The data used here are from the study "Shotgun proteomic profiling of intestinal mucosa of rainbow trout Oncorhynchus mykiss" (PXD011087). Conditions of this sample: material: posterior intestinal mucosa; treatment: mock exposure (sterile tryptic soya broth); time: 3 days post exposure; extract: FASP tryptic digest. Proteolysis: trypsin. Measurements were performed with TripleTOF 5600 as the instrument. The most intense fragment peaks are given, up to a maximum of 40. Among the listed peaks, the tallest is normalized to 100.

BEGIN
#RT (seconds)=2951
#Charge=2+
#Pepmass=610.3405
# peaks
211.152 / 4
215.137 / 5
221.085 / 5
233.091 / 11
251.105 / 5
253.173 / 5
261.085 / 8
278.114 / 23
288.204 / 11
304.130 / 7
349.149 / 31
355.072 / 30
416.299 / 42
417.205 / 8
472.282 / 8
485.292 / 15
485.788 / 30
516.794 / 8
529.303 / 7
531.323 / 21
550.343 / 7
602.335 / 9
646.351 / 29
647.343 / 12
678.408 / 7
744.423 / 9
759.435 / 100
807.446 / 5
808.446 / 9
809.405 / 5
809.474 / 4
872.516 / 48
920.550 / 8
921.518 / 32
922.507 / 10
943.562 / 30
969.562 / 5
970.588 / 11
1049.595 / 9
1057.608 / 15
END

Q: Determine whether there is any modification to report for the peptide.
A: None.

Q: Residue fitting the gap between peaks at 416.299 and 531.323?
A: A gap of 115.024 fits aspartate (D), residue mass 115.027.

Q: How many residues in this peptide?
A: Residues: 10.

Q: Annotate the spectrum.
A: 416.30 -> y3 +LRK, 531.32 -> y4 +D, 646.35 -> y5 +D, 759.44 -> y6 +L, 872.52 -> y7 +I, 969.56 -> y8 +P, 485.29 -> y8 2+, 251.11 -> b2 +YS, 233.09 -> b2-H2O

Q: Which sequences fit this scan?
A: YSPILDDLRK
P(correct): 99%

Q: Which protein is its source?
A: IF rod domain-containing protein (A0A8C7QN49), residues 253 to 262.